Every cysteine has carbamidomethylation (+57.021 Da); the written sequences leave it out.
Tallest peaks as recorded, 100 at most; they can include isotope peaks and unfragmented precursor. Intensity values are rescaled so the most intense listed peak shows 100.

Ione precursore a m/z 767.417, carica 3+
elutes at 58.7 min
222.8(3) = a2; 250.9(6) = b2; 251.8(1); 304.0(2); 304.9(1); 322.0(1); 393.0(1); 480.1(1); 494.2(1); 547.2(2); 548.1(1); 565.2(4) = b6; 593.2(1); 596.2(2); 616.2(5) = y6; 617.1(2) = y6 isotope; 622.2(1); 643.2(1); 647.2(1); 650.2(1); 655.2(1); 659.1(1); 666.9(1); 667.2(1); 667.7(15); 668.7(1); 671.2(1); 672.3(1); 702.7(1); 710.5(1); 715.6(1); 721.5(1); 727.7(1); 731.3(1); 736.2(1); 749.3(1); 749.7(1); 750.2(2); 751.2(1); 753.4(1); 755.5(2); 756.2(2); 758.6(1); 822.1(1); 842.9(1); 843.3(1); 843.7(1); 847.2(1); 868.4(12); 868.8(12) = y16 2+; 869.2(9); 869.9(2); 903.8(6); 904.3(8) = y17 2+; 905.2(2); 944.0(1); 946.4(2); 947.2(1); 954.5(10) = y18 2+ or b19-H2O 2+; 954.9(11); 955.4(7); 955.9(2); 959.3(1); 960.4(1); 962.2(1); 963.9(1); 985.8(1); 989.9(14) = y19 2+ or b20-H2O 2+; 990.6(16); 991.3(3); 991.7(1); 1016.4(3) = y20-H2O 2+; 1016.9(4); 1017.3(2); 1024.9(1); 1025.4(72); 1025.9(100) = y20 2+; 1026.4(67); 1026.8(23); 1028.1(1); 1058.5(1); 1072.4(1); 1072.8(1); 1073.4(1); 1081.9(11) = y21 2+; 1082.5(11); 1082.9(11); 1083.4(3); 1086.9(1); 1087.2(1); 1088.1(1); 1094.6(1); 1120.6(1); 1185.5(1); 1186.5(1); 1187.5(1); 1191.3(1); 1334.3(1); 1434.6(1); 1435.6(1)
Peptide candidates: {"HIAATAPLAIRPEEVDAAVAER": "99%"}
Monoisotopic mass: 2299.2284 Da
Backbone bonds with an ion: 5 of 21
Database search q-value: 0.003
Neutral mass: 2299.229 Da
Order not fixed by the main ion series: A3-T5, P7-D16, A17-R22

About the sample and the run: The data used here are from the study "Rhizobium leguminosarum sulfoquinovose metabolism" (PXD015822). Taxon: Rhizobium cf. leguminosarum. Sample details: material: whole cell lysate; treatment: sulfoquinovose. The peptides come from proteins digested with trypsin. Mass spectrometer LTQ Orbitrap Elite, fragmentation CID. Fragment tolerance: 0.5 m/z.